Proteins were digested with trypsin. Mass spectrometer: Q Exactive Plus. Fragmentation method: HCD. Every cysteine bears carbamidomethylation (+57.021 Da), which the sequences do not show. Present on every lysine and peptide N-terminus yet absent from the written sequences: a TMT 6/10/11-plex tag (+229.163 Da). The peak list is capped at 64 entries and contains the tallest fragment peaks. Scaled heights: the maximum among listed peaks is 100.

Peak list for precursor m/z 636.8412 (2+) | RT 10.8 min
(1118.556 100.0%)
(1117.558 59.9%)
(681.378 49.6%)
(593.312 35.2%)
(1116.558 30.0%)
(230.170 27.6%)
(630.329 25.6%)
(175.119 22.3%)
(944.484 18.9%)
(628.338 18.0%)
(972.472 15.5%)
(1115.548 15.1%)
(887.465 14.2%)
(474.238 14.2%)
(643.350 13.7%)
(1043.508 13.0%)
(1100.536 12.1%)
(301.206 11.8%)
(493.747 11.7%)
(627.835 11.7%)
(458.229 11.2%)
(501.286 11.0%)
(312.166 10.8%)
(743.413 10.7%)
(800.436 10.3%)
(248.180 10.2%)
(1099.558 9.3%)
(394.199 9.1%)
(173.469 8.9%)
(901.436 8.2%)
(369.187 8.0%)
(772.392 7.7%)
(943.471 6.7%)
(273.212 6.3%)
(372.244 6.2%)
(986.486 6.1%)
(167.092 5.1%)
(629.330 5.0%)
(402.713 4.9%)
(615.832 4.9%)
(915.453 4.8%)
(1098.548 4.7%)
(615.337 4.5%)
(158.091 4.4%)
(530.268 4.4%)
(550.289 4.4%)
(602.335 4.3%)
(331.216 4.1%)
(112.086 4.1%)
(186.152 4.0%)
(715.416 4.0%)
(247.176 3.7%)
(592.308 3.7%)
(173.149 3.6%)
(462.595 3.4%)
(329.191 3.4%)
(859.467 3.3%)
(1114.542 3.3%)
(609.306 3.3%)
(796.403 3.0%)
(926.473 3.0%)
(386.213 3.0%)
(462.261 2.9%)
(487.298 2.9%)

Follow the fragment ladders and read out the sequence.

The precursor's neutral mass is 1271.668 Da, given m/z 636.8412 and charge 2+.

Take water plus a proton (19.018) as the start and read the y series from the C-terminus:
y1 175.119: +156.101 = R
y3 329.191: +154.072 = perhaps G + P (order unknown)
y4 386.213: +57.022 = G
y6 530.268: +144.055 = perhaps G + S (order unknown)
y7 643.350: +113.082 = L/I
y8 772.392: +129.042 = E
y9 901.436: +129.044 = E
y10 972.472: +71.036 = A
Between the last y ion and the whole peptide (MH+): 300.20 = A with the terminal +229.16

b ions, from the N-terminus, starting at a proton (1.007):
b1 301.206: +300.199 = A with the terminal +229.16
b2 372.244: +71.038 = A
b3 501.286: +129.042 = E
b4 630.329: +129.043 = E
b5 743.413: +113.084 = L/I
b6 800.436: +57.023 = G
b7 887.465: +87.029 = S
b8 944.484: +57.019 = G
From the final b ion to the whole peptide (MH+ minus water): 310.18 = a stretch that the mass alone does not identify

These steps get as far as AAEELGSG{154.072}R, leaving the gaps open. I and L are not distinguished.

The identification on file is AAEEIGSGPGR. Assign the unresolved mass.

The gap of 154.072 is PG, calculated 154.074.
Whole peptide: calculated 1271.667 Da, measured 1271.668.

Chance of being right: 99%
Marked peaks: 230.170 is cleaved tag; 630.329 is b4+; 175.119 is y1+; 944.484 is b8+; 972.472 is y10+; 887.465 is b7+; 643.350 is y7+; 301.206 is b1+; 627.835 is parent-H2O++; 501.286 is b3+; 312.166 is y3-NH3+; 743.413 is b5+; 800.436 is b6+; 901.436 is y9+; 369.187 is y4-NH3+; 772.392 is y8+; 273.212 is a1+; 372.244 is b2+; 158.091 is y1-NH3+; 530.268 is y6+; 602.335 is a4+; 112.086 is immonium R-NH3; 715.416 is a5+; 329.191 is y3+; 859.467 is a7+; 926.473 is b8-H2O+; 386.213 is y4+